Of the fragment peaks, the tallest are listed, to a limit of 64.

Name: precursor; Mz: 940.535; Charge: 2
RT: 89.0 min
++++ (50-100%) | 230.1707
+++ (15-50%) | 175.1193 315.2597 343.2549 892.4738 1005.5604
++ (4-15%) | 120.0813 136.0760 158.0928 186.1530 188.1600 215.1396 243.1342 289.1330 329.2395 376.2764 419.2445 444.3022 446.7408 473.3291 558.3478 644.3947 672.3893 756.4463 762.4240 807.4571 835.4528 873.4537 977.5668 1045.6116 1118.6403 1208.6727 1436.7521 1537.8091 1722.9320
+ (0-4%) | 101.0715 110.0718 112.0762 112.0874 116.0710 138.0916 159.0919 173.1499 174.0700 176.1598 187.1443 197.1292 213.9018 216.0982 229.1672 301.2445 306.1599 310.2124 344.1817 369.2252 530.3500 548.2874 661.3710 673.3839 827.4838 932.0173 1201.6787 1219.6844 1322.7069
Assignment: (+229.16)-ITNNYGLLTLEIMR
Conf.: 0.99
Modifications: a TMT 6/10/11-plex tag on the N-terminus; Formula: C81[13C]4H143N20[15N]O24S; Intensity explained: 77%; Bonds covered: 13 of 13; From protein: Myomesin-3 (Myom3, A2ABU4); Position in protein: 206-219; Residues the ladder does not order: none
Explained peaks:
| m/z | ion |
|---|---|
| 112.0874 | imm. R-NH3 |
| 136.0760 | imm. Y |
| 158.0928 | y1-NH3+ |
| 175.1193 | y1+ |
| 187.1443 | internal LT-CO |
| 197.1292 | internal LT-H2O |
| 215.1396 | internal LT |
| 216.0982 | internal TN |
| 230.1707 | intact tag |
| 243.1342 | internal LE |
| 289.1330 | y2-NH3+ |
| 306.1599 | y2+ |
| 315.2597 | a1+ |
| 343.2549 | b1+ |
| 344.1817 | internal TLE |
| 419.2445 | y3+ |
| 444.3022 | b2+ |
| 530.3500 | a3+ |
| 548.2874 | y4+ |
| 558.3478 | b3+ |
| 644.3947 | a4+ |
| 661.3710 | y5+ |
| 672.3893 | b4+ |
| 762.4240 | y6+ |
| 807.4571 | a5+ |
| 835.4528 | b5+ |
| 892.4738 | b6+ |
| 932.0173 | parent-NH3++ |
| 977.5668 | a7+ |
| 1005.5604 | b7+ |
| 1045.6116 | y9+ |
| 1118.6403 | b8+ |
| 1201.6787 | b9-H2O+ |
| 1208.6727 | y10+ |
| 1219.6844 | b9+ |
| 1322.7069 | y11+ |
| 1436.7521 | y12+ |
| 1537.8091 | y13+ |

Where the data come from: Sample species: Mus musculus. Sample details: material: skeletal muscle. The sample was digested using trypsin. Data were collected on Q Exactive HF.